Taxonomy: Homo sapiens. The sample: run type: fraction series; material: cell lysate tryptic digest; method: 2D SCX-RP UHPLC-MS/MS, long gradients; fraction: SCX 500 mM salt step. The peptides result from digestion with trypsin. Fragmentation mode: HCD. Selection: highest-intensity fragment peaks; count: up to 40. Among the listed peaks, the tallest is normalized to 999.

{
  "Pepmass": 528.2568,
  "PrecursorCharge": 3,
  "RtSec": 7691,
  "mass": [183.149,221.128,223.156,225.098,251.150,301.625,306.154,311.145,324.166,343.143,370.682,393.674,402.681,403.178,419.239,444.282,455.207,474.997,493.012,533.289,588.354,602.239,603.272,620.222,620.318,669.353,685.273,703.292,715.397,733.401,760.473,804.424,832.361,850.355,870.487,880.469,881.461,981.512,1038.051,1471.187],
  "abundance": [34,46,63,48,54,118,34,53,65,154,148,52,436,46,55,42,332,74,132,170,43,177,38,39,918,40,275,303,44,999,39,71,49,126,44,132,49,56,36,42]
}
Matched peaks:
225.098: b2
301.625: b5++
306.154: b3-H2O
324.166: b3
343.143: b6-H2O++
419.239: y3
455.207: b4
533.289: y4
602.239: b5
620.318: y5
685.273: b6-H2O
703.292: b6
715.397: y6-H2O
733.401: y6
850.355: b7
880.469: y7
981.512: y8
Putative peptide: HSVMM[Oxidation]TFLSNMLR (95%)
Mods: oxidation on M5 | Formula: C67H111N19O19S3 | Theoretical neutral mass: 1581.7466 Da | Share of listed intensity explained: 71% | From protein: Coatomer subunit gamma-2 (COPG2, Q9UBF2) | Location: 394-406 | Precursor neutral mass: 1581.749 Da